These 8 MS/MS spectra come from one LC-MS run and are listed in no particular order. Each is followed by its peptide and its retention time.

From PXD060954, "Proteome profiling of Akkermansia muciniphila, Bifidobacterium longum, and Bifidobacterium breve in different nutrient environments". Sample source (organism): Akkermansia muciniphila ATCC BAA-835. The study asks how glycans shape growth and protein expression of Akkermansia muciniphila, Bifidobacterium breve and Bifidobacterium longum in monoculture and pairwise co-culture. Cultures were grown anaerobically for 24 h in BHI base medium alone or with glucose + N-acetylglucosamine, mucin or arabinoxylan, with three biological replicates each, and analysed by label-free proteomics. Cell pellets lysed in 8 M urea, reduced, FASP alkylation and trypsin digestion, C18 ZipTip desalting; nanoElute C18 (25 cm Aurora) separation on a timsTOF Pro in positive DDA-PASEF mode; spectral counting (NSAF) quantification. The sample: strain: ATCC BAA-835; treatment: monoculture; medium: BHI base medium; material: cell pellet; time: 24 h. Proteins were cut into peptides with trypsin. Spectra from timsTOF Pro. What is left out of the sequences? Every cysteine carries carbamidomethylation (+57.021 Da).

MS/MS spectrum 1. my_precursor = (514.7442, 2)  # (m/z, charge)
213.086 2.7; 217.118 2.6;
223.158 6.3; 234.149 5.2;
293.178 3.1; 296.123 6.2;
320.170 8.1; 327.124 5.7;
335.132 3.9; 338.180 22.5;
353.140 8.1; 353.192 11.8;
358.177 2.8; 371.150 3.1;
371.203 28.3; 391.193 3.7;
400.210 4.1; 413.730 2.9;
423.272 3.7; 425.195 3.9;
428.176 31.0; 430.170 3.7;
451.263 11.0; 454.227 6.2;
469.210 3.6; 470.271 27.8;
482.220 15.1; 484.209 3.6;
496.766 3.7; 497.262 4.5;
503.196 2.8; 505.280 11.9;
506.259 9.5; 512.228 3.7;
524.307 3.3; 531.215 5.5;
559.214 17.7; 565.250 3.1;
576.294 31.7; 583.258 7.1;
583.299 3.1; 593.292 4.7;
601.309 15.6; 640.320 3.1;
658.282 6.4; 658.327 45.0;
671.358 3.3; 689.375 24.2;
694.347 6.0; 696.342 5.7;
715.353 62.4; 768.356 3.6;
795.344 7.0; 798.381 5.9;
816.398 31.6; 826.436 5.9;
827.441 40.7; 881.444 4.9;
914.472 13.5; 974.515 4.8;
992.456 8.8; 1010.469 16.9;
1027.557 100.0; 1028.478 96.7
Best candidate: [-17.0265]-QTTGGMVHSK
P(correct): 99%
Peak identities:
371.203  y3
470.271  y4
601.309  y5
658.327  y6
715.353  y7
358.177  y7^2
816.398  y8
213.086  b2
371.150  b4
428.176  b5
559.214  b6
658.282  b7
795.344  b8
217.118  y2-17
353.192  y3-18
583.299  y5-18
640.320  y6-18
798.381  y8-18
296.123  b3-18
353.140  b4-18
1028.478  prec
425.195  GMVH internal
Eluted at 7.7 min

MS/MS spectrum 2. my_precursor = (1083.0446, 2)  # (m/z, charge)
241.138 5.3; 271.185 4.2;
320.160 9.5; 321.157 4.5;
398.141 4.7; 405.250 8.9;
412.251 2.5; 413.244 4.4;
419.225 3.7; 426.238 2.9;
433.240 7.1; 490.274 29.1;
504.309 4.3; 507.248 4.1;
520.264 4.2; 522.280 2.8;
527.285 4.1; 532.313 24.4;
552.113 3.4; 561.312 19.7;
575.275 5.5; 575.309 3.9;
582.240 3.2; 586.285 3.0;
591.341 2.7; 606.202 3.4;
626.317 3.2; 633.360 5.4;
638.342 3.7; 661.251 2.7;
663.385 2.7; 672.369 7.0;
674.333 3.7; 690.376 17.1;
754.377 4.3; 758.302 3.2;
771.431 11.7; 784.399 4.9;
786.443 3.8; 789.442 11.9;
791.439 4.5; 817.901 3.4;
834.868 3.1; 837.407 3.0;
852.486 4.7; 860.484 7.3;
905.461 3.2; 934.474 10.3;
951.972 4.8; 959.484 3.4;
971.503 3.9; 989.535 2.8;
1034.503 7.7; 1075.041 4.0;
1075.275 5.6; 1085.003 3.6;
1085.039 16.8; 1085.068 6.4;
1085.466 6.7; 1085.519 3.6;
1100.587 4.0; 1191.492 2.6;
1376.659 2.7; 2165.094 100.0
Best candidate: VYGIVGTVAEQNPEFAPFAR
P(correct): 90%
Peak identities:
490.274  y4
561.312  y5
934.474  y8
1376.659  y12
951.972  y18^2
320.160  b3
433.240  b4
532.313  b5
690.376  b7
789.442  b8
860.484  b9
989.535  b10
672.369  b7-18
771.431  b8-18
971.503  b10-18
405.250  a4
2165.094  prec
Eluted at 22.4 min

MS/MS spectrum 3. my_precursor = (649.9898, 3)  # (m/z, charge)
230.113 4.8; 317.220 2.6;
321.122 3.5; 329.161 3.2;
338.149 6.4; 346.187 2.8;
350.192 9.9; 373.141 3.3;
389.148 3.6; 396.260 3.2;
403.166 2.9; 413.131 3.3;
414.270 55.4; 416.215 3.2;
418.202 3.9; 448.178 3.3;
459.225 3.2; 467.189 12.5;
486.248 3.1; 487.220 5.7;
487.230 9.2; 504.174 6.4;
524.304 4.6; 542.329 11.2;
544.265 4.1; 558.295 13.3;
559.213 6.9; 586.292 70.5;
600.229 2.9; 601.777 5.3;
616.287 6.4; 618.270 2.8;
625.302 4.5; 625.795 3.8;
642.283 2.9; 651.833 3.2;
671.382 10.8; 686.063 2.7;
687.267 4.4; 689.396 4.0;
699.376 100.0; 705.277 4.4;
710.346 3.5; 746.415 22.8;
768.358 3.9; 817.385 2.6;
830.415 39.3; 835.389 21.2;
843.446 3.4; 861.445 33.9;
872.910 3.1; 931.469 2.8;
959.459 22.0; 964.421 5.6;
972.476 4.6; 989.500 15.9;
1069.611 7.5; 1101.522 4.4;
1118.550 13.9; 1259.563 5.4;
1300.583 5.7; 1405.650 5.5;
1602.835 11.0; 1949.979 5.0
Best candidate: RGDASVLMEQDGFQPLGK
P(correct): 99%
Peak identities:
317.220  y3
414.270  y4
542.329  y5
689.396  y6
746.415  y7
861.445  y8
989.500  y9
1118.550  y10
625.302  y11^2
329.161  b3
487.230  b5
586.292  b6
699.376  b7
350.192  b7^2
830.415  b8
959.459  b9
544.265  b10^2
601.777  b11^2
1259.563  b12
872.910  b16^2
396.260  y4-18
843.446  y8-18
972.476  y9-17
486.248  y9-18^2
1101.522  y10-17
616.287  y11-18^2
558.295  a6
671.382  a7
931.469  a9
389.148  MEQ internal
504.174  MEQD internal
Eluted at 17.4 min

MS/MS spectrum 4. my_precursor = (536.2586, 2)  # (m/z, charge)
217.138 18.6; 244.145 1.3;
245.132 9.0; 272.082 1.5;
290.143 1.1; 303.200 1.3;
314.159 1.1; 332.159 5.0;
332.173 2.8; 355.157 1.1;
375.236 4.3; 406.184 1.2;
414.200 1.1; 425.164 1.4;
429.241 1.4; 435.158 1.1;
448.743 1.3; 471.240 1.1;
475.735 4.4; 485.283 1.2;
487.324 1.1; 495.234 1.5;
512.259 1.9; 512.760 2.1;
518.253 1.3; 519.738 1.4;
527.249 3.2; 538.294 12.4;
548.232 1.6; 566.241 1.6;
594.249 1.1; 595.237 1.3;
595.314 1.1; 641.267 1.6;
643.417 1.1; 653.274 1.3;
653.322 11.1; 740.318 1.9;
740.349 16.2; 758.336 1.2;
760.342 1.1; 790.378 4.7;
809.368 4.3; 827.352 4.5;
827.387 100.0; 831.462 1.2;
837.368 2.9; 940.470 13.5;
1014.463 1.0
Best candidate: MLSSDYLSR
P(correct): 99%
Peak identities:
375.236  y3
538.294  y4
653.322  y5
740.349  y6
827.387  y7
414.200  y7^2
940.470  y8
245.132  b2
332.159  b3
244.145  y2-18
809.368  y7-18
314.159  b3-18
217.138  a2
527.249  prec-18^2
Eluted at 13.6 min

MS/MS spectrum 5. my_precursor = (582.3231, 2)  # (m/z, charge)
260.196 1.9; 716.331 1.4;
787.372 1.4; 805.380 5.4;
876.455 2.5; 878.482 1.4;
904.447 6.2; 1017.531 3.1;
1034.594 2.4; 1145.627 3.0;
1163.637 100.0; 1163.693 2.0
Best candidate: ERPYSTAVLK
P(correct): 99%
Peak identities:
260.196  y2
1034.594  y9
805.380  b7
904.447  b8
1017.531  b9
716.331  b6-18
787.372  b7-18
876.455  a8
1163.637  prec
Eluted at 10.6 min

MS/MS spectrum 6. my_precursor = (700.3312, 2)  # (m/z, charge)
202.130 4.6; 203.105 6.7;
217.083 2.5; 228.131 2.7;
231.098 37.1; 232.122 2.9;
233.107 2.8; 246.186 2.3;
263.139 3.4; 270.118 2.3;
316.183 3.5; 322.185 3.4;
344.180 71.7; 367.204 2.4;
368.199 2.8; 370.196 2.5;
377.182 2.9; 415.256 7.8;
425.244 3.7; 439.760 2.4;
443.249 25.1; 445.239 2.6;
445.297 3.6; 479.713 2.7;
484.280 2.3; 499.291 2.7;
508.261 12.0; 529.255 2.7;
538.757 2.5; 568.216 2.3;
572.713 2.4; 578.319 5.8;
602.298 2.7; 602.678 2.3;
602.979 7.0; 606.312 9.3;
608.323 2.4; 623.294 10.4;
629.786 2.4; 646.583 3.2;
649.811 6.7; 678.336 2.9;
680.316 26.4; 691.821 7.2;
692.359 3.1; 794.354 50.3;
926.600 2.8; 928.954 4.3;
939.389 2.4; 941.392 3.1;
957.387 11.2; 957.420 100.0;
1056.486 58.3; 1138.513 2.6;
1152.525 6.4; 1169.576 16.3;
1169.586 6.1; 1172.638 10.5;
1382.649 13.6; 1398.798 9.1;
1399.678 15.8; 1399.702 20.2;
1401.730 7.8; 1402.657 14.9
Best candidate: TEIVYNGDWFR
P(correct): 99%
Peak identities:
322.185  y2
508.261  y3
623.294  y4
680.316  y5
794.354  y6
957.420  y7
1056.486  y8
1169.576  y9
649.811  y10^2
231.098  b2
344.180  b3
443.249  b4
606.312  b5
1152.525  y9-17
425.244  b4-18
203.105  a2
316.183  a3
415.256  a4
578.319  a5
691.821  prec-17^2
263.139  VY internal
377.182  VYN internal
Eluted at 19.8 min

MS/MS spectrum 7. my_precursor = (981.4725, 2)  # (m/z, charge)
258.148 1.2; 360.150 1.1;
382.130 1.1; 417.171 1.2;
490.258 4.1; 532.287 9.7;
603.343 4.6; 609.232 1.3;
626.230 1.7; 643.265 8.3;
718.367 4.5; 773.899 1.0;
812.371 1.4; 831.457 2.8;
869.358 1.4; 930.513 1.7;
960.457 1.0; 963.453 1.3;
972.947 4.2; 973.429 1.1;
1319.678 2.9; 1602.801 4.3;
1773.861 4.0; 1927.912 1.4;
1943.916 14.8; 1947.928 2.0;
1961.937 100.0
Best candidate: TSGNGPEPEYVLDLSQQK
P(correct): 99%
Peak identities:
490.258  y4
603.343  y5
718.367  y6
831.457  y7
930.513  y8
1319.678  y11
1602.801  y14
1773.861  y16
360.150  b4
417.171  b5
643.265  b7
869.358  b9
972.947  prec-17^2
1961.937  prec
Eluted at 17.8 min

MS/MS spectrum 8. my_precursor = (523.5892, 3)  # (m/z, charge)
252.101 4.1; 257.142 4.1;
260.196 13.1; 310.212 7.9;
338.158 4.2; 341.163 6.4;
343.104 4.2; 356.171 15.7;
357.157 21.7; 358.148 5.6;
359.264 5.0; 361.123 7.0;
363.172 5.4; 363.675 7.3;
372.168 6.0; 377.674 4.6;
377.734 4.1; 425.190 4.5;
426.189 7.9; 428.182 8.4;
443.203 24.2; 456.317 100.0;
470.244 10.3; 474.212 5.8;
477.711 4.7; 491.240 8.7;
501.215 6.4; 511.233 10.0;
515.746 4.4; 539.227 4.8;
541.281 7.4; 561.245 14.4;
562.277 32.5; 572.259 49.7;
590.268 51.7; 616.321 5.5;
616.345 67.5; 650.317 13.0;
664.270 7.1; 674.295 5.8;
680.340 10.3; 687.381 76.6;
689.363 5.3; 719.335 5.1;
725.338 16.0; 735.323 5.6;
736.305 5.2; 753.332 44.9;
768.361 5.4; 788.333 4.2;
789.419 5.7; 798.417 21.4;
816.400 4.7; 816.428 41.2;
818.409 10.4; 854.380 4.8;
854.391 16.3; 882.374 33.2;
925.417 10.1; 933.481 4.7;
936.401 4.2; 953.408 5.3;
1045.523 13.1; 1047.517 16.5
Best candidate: AFHSFYEACPVLK
P(correct): 99%
Peak identities:
260.196  y2
359.264  y3
456.317  y4
616.345  y5
687.381  y6
816.428  y7
356.171  b3
443.203  b4
590.268  b5
753.332  b6
882.374  b7
953.408  b8
798.417  y7-18
338.158  b3-18
425.190  b4-18
572.259  b5-18
735.323  b6-18
562.277  a5
725.338  a6
854.380  a7
925.417  a8
310.212  PVL internal
357.157  CPV internal
372.168  FHS internal
470.244  CPVL internal
Eluted at 16.5 min